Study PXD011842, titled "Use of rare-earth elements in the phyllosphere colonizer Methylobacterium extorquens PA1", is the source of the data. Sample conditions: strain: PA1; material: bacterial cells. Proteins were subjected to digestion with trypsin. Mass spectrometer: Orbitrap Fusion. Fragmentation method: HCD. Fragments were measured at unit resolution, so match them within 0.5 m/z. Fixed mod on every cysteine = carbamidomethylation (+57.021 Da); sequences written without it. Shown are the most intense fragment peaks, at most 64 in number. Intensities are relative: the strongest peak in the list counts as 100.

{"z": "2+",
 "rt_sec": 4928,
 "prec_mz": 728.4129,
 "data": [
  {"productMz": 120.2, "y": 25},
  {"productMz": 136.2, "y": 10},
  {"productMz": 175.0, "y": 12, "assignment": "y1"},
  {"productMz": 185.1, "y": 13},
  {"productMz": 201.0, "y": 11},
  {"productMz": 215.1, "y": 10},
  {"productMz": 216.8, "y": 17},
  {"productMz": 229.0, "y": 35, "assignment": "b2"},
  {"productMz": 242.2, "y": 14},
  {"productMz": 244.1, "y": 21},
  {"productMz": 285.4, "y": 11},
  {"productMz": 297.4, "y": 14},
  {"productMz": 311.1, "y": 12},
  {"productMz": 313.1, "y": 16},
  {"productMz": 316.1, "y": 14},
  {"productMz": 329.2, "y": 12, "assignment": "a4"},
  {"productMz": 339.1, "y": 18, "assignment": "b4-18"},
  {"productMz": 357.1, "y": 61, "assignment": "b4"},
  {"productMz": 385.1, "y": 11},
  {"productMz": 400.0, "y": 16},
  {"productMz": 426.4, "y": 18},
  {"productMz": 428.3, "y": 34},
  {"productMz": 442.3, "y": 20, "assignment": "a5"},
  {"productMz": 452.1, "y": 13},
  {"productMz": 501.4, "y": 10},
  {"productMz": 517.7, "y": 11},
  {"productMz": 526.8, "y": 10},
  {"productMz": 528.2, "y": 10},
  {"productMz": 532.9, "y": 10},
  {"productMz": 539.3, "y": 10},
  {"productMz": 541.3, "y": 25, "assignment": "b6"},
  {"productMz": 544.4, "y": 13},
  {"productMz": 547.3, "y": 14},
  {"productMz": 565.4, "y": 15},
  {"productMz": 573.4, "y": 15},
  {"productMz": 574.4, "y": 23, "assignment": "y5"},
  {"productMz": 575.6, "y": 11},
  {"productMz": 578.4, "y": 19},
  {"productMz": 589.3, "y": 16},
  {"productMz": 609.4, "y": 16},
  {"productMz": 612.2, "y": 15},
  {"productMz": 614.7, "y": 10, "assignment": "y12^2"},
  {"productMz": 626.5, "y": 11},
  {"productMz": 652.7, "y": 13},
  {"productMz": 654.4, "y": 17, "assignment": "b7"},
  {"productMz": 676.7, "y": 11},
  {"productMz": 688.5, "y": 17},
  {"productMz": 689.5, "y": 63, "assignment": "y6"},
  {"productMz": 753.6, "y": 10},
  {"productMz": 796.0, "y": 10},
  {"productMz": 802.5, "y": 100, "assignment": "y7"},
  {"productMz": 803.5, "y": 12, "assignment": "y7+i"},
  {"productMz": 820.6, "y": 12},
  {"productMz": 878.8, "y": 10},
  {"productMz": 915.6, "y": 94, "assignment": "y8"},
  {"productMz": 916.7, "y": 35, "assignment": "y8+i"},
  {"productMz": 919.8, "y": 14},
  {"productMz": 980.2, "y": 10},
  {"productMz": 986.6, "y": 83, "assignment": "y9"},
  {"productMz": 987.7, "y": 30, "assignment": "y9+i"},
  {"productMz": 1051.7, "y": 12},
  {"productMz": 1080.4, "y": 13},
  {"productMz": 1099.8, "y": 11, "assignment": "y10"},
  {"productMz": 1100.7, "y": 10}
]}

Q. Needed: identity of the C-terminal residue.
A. Arginine, i.e. R.

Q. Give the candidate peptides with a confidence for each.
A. IDAGLALIDANLTR
Assignment confidence: 0.99